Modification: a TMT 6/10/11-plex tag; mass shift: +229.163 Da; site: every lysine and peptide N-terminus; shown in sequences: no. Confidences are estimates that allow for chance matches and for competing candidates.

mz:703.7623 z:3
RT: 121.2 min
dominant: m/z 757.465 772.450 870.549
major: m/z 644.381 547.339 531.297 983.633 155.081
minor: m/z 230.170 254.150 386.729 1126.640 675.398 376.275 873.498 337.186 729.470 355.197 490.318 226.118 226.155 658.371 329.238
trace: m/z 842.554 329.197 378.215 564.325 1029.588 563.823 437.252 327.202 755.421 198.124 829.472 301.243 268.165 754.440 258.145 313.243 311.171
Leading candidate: VSDLLILPGVTPQGNK
Assignment confidence: 0.99
Monoisotopic mass: 2108.2611 Da
Source protein: RH61816p (Dmel\CG3091, Q9W503)
Organism: Drosophila melanogaster
Annotated peaks:
mz,ion
155.08,internal PG
198.12,internal PQ-CO
226.12,internal PQ
230.17,tag ion
254.15,internal PGV
258.15,internal GVT
268.17,internal LPG
301.24,a1
329.24,b1
355.20,internal PGVT
376.28,y1
378.22,y5-NH3²⁺
386.73,y5²⁺
437.25,y6²⁺
490.32,y2
531.30,b3
547.34,y3
563.82,y9²⁺
564.33,y9²⁺ 13C
644.38,b4
658.37,y4-NH3
675.40,y4
729.47,a5
755.42,y5-NH3
757.47,b5
772.45,y5
842.55,a6
870.55,b6
873.50,y6
983.63,b7
1029.59,y8
1126.64,y9

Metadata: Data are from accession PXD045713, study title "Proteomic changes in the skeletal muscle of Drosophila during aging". The sample under study is from Drosophila melanogaster. The sample: run type: fraction series; strain: w1118; material: thorax (skeletal muscle), male; mixed conditions: age 1 week and 8 weeks; fraction: 9. Proteins were subjected to digestion with trypsin. Instrument used: Orbitrap Fusion. Fragmentation used: HCD.